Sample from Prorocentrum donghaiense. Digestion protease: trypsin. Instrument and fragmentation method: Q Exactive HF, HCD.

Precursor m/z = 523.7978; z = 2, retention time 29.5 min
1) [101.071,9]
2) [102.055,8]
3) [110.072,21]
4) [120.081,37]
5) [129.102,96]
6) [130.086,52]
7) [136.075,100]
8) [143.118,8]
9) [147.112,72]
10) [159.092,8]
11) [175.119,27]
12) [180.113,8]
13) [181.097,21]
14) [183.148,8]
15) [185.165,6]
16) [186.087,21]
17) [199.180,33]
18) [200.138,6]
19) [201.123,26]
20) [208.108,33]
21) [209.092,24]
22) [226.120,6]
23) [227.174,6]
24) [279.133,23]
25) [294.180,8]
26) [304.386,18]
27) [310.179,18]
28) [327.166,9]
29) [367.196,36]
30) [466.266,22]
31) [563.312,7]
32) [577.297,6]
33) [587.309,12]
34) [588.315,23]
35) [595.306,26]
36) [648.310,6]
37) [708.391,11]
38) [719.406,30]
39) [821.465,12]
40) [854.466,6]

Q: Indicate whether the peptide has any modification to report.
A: No, there is none to report.

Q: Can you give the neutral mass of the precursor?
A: Evaluating 2 × (m/z − 1.00728) gives 1045.581 Da.

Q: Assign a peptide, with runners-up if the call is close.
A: QPLIEVGYK
Estimated probability: 99%
Runners-up: none found

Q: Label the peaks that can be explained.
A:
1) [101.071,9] a1
2) [102.055,8] Imm-E
3) [110.072,21] ?
4) [120.081,37] ?
5) [129.102,96] y1-H2O
6) [130.086,52] y1-NH3
7) [136.075,100] Imm-Y
8) [143.118,8] ?
9) [147.112,72] y1
10) [159.092,8] ?
11) [175.119,27] ?
12) [180.113,8] ?
13) [181.097,21] ?
14) [183.148,8] ?
15) [185.165,6] ?
16) [186.087,21] ?
17) [199.180,33] internal LI-CO
18) [200.138,6] ?
19) [201.123,26] ?
20) [208.108,33] b2-H2O
21) [209.092,24] b2-NH3
22) [226.120,6] b2
23) [227.174,6] internal LI
24) [279.133,23] ?
25) [294.180,8] ?
26) [304.386,18] ?
27) [310.179,18] y2
28) [327.166,9] ?
29) [367.196,36] y3
30) [466.266,22] y4
31) [563.312,7] b5-H2O
32) [577.297,6] y5-H2O
33) [587.309,12] ?
34) [588.315,23] ?
35) [595.306,26] y5
36) [648.310,6] ?
37) [708.391,11] y6
38) [719.406,30] b7-H2O
39) [821.465,12] y7
40) [854.466,6] ?

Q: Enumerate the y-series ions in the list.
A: y1, y2, y3, y4, y5, y6 and y7.

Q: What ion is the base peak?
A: At m/z 136.075 the ion is Imm-Y, which denotes the immonium ion of tyrosine.

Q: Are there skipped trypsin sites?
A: The peptide contains none.